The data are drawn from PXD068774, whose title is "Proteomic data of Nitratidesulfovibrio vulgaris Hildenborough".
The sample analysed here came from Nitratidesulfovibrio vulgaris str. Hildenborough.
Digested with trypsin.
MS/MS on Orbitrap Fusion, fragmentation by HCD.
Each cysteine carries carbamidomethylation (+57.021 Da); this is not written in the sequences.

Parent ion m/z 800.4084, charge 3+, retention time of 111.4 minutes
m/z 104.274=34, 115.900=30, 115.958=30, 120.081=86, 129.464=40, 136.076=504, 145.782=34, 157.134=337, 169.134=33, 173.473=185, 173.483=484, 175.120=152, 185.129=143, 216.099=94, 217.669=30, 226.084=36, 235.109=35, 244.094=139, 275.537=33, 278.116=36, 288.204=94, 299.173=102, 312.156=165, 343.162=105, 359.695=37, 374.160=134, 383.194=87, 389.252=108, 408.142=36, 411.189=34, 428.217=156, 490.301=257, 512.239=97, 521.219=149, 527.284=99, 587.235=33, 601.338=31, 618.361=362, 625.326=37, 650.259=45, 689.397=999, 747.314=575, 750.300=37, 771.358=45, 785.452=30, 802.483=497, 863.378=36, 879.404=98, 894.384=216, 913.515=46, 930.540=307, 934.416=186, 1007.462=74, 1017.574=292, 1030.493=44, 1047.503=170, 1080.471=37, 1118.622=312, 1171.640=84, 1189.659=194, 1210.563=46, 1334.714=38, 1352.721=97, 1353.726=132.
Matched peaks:
175.120,y1 +R
288.204,y2 +L
389.252,y3 +T
490.301,y4 +T
618.361,y5 +Q
689.397,y6 +A
802.483,y7 +L
930.540,y8 +Q
1017.574,y9 +S
1118.622,y10 +T
1189.659,y11 +A
1352.721,y12 +Y
185.129,b2 +AI
299.173,b3 +N
428.217,b4 +E
527.284,b5 +V
771.358,b7 +ED
934.416,b8 +Y
1047.503,b9 +L
1210.563,b10 +Y
601.338,y5-17
785.452,y7-17
913.515,y8-17
1171.640,y11-18
1334.714,y12-18
411.189,b4-17
157.134,a2
216.099,internal-SQ
226.084,internal-NE-18
235.109,internal-YA
244.094,internal-NE
343.162,internal-NEV
408.142,internal-EDY
136.076,imm(Y)
1353.726,y12 iso1
Best hit: AINEVEDYLYATSQLAQTTLR (firm)
Modifications: none
Intensity explained: 68%
Bonds covered: 18 of 20
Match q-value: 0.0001
Likely also present: MDKNYNLPVDAELFPEGCER (3+), giving y4 521.219, y5 650.259, y6 747.314, b7 879.404, y7 894.384, y8 1007.462